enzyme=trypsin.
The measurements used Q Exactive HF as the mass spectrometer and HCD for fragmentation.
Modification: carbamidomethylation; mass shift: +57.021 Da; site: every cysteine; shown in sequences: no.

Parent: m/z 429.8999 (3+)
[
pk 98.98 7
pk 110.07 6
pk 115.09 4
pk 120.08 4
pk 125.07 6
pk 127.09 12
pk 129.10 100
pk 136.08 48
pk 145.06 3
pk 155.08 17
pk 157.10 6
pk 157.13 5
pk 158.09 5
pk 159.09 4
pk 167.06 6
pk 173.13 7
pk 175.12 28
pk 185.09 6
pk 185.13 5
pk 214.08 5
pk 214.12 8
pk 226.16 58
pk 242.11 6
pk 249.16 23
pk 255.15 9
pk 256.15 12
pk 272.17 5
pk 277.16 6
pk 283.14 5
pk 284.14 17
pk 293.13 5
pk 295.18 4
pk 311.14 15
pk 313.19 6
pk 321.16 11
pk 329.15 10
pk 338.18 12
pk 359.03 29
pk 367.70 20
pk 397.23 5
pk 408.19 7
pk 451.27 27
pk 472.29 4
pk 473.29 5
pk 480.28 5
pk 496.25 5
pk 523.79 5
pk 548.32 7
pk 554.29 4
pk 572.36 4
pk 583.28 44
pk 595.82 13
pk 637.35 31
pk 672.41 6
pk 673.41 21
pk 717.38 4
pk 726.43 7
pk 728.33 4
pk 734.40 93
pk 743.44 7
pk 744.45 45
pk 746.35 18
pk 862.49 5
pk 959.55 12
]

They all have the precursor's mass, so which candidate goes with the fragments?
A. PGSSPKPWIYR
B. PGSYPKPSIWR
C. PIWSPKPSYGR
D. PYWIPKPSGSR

Answer: A, PGSSPKPWIYR. Matching b and y ions: 15 for A, 5 for B, 3 for C and 2 for D.

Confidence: 0.99
Annotation:
  175.12 y1
  338.18 y2
  451.27 y3
  637.35 y4
  734.40 y5
  367.70 y5²⁺
  862.49 y6
  959.55 y7
  480.28 y7²⁺
  523.79 y8²⁺
  595.82 y10²⁺
  155.08 b2
  242.11 b3
  329.15 b4
  554.29 b6
  158.09 y1-NH3
  321.16 y2-NH3
  717.38 y5-NH3
  311.14 b4-H2O
  408.19 b5-H2O
  127.09 a2
  214.12 a3
  145.06 int(GS)
  157.10 int(SP-CO)
  185.09 int(SP)
  226.16 int(PK)
  249.16 int(IY-CO)
  256.15 int(PW-CO)
  277.16 int(IY)
  284.14 int(PW)
  295.18 int(SPK-H2O)
  313.19 int(SPK)
  397.23 int(PWI)
  136.08 imm Y
  159.09 imm W